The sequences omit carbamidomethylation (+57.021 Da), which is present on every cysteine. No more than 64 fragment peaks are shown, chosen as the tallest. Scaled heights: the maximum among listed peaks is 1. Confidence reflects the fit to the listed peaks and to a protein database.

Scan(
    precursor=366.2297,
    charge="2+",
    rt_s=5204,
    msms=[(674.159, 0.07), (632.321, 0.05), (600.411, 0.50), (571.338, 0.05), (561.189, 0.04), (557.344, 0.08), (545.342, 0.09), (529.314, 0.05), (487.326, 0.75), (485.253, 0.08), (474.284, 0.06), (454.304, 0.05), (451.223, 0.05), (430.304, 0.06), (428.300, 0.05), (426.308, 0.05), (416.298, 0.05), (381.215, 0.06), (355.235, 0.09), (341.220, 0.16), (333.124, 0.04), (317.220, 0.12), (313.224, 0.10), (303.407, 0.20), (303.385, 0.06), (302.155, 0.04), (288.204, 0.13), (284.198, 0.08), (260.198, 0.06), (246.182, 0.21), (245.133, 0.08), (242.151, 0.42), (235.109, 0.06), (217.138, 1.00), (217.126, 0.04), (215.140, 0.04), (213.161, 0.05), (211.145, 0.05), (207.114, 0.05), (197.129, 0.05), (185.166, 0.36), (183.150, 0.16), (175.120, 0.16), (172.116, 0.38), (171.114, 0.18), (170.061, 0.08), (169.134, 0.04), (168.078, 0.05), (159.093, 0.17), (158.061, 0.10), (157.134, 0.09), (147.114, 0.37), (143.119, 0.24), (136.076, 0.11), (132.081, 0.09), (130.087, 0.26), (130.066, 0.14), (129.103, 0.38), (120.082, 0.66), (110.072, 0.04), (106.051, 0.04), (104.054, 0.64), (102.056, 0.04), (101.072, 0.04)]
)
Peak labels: {"147.114": "y1", "246.182": "y2", "317.220": "y3", "430.304": "y4", "487.326": "y5", "600.411": "y6", "245.133": "b2", "302.155": "b3", "129.103": "y1-H2O", "130.087": "y1-NH3", "217.138": "a2", "242.151": "int. GLA", "284.198": "int. LGL", "341.220": "int. GLAV", "355.235": "int. LGLA", "104.054": "M immonium"}
Match: MLGLAVK
Match probability: 0.99
Mods: none
Chemical formula: C33H62N8O8S
Monoisotopic mass: 730.4411 Da
Precursor mass error: +5.1 ppm
Intensity explained: 51%
Source protein: Prohibitin (Phb2, A8DYI6)
Precursor neutral mass: 730.445 Da
Order not shown by the fragments: none

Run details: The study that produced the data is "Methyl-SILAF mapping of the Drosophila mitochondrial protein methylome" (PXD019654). The sample was sourced from Drosophila melanogaster. Proteolysis was carried out with trypsin. Fragmentation was done with HCD.